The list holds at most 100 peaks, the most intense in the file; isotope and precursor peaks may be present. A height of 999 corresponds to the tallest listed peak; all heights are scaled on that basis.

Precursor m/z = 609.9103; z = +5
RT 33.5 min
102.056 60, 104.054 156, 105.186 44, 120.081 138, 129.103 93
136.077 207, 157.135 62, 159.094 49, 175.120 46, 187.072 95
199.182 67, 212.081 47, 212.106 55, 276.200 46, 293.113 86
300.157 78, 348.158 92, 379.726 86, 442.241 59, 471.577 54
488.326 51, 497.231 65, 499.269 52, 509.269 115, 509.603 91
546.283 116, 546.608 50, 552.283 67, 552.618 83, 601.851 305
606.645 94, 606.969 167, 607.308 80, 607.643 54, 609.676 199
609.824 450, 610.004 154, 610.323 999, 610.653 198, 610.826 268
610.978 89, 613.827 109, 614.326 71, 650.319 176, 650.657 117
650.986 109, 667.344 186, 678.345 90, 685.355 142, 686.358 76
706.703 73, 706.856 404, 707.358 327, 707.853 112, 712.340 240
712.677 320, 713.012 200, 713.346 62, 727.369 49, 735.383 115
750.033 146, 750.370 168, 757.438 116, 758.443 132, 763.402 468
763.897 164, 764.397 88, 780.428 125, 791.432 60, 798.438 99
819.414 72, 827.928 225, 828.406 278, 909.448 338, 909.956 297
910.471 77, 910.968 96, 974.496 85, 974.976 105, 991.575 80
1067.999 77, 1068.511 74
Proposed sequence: AGTSPTVAILGEMYELGEESKSGHNRVGR [strong, 90%]
Formula: C128H209N39O45S | Theoretical neutral mass: 3044.4985 Da | Intensity explained: 56% | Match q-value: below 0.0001 | Organism: Acididesulfobacillus acetoxydans | Precursor neutral mass: 3044.515 Da | Order not fixed by the main ion series: A1-S4, P5-A8, G11-E12, E19-G28
Marked peaks: 175.120 is y1 | 613.827 is y11^2 | 678.345 is y12^2 | 706.856 is y13^2 | 471.577 is y13^3 | 763.402 is y14^2 | 509.269 is y14^3 | 827.928 is y15^2 | 552.283 is y15^3 | 909.448 is y16^2 | 606.645 is y16^3 | 974.976 is y17^2 | 650.319 is y17^3 | 1067.999 is y19^2 | 712.340 is y19^3 | 750.033 is y20^3 | 910.471 is y25^3 | 685.355 is b8 | 798.438 is b9 | 819.414 is y15-17^2 | 212.106 is b3-18 | 497.231 is b6-18 | 667.344 is b8-18 | 780.428 is b9-18 | 187.072 is int(GE) | 293.113 is int(YE) | 300.157 is int(LGE) | 102.056 is imm. E | 104.054 is imm. M | 136.077 is imm. Y | 509.603 is y14^3 iso1 | 552.618 is y15^3 iso1 | 614.326 is y11^2 iso1 | 650.657 is y17^3 iso1 | 650.986 is y17^3 iso2 | 686.358 is b8 iso1 | 707.358 is y13^2 iso1 | 707.853 is y13^2 iso2 | 712.677 is y19^3 iso1 | 713.012 is y19^3 iso2 | 713.346 is y19^3 iso3 | 750.370 is y20^3 iso1 | 763.897 is y14^2 iso1 | 764.397 is y14^2 iso2 | 909.956 is y16^2 iso1

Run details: Taxon: Acididesulfobacillus acetoxydans. Sample conditions: strain: DSM 29876; material: cells; medium: anoxic basal medium with glycerol and yeast extract; time: mid-exponential phase; treatment: nitrate as electron acceptor (20 mM nitrate). The sample was digested using trypsin. These are HCD spectra acquired on Orbitrap Exploris 480.